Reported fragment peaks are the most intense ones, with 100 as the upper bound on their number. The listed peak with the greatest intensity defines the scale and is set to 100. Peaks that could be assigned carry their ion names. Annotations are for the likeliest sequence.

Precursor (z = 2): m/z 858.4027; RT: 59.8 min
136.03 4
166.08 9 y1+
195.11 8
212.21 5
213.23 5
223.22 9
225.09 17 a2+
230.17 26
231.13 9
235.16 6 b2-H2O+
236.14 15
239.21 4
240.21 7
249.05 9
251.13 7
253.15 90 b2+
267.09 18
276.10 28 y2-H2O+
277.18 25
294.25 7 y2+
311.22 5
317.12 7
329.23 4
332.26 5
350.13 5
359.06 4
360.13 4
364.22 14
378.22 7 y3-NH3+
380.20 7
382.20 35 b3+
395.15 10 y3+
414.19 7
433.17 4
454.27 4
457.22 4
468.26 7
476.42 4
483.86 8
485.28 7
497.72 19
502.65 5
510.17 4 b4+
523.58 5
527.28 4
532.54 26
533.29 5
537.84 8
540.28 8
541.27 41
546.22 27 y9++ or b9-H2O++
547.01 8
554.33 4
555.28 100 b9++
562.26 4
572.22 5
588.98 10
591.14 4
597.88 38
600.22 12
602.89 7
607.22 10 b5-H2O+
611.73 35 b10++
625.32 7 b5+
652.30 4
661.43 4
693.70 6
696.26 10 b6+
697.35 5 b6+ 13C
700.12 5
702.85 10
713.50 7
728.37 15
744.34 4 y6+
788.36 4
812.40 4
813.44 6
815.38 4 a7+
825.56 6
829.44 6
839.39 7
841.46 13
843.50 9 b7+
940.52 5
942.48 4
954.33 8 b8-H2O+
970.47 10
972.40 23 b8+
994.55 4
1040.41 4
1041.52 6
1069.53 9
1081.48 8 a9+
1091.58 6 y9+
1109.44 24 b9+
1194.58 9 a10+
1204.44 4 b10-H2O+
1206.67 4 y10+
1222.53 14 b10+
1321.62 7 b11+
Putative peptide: DHEKDAFEHIVTQF [high, 99%]
Matched intensity: 47% | Bond coverage: 12 of 13 | From protein: Nicotinamide phosphoribosyltransferase (NAMPT, P43490) | Protein positions: 256-269 | Cleavage: one end was not made by the enzyme | Stretches of unproven order: D1-H2

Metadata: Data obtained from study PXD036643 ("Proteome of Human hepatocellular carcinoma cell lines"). The sample derives from Homo sapiens. Sample details: run type: fraction series; strain: HCCLM3; material: cultured cells; health: hepatocellular carcinoma; medium: DMEM with 10% fetal bovine serum; extract: whole-cell lysate tryptic peptides, high-pH reversed-phase fractionated; fraction: 3. Digestion enzyme: trypsin. The peptide ions were fragmented by HCD; the mass spectrometer was Q Exactive HF. Fragment m/z values are accurate only to about 0.5.